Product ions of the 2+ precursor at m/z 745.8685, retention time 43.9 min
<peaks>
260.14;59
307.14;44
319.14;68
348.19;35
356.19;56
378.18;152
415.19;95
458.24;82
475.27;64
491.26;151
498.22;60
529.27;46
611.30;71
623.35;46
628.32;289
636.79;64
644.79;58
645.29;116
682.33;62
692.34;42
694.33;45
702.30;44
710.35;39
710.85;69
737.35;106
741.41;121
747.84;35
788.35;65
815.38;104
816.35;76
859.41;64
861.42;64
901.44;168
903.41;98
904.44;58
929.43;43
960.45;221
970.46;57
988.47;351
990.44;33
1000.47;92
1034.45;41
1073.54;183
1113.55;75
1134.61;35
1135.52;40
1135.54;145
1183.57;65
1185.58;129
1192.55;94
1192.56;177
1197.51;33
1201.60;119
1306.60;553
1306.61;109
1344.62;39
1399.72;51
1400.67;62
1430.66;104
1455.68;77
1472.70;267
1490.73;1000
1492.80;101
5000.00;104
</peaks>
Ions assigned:
307.14 → y2+ +C[Carbamidomethyl]K
378.18 → y3+ +A
491.26 → y4+ +I
628.32 → y5+ +H
741.41 → y6+ +L
901.44 → y7+ +C[Carbamidomethyl]
988.47 → y8+ +S
1135.54 → y9+ +F
1192.56 → y10+ +G
1306.60 → y11+ +N
710.35 → y12++ +L
356.19 → b4+
1000.47 → b9+
1113.55 → b10+ +I
1344.62 → b12+ +AC[Carbamidomethyl]
611.30 → y5-NH3+
970.46 → y8-H2O+
644.79 → y11-H2O++
645.29 → y11-NH3++
737.35 → precursor-NH3++
1490.73 → precursor+
319.14 → NGF internal
498.22 → SC[Carbamidomethyl]LH internal
Proposed sequence: ALNGFSC[Carbamidomethyl]LHIAC[Carbamidomethyl]K (very strong, 99%)
Theoretical neutral mass: 1489.7170 Da; Precursor mass error: +3.7 ppm; Bonds covered: 12 of 12; Stretches of unproven order: none

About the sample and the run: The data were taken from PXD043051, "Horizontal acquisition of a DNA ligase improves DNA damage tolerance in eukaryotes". The sample comes from Adineta vaga. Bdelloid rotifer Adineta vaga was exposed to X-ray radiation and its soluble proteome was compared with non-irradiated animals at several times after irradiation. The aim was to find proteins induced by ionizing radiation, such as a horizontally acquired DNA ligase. Recorded for this sample: material: whole animal soluble protein extract. Cleaved with trypsin. Acquisition was done on timsTOF Pro.